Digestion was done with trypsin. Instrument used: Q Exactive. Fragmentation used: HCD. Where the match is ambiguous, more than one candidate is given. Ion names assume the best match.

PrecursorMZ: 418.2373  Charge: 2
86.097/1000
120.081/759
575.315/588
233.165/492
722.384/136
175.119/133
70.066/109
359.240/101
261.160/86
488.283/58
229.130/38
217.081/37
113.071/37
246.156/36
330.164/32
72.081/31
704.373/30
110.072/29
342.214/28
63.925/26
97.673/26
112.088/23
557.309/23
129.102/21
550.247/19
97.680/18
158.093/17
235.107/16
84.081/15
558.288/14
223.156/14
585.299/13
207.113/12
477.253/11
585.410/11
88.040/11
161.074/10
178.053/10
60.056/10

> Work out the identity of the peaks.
{"y1": 175.119, "y2": 246.156, "y3": 359.240, "y4": 488.283, "y5": 575.315, "y6": 722.384, "b2": 261.160, "y1-NH3": 158.093, "y2-NH3": 229.130, "y3-NH3": 342.214, "y5-H2O": 557.309, "y5-NH3": 558.288, "y6-H2O": 704.373, "a2": 233.165, "int. FS-CO": 207.113, "int. SE": 217.081, "int. FS": 235.107, "int. SEL": 330.164, "L/I immonium": 86.097, "R-NH3 immonium": 112.088, "F immonium": 120.081}

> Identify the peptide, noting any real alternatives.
{"LFSELAR": 0.99}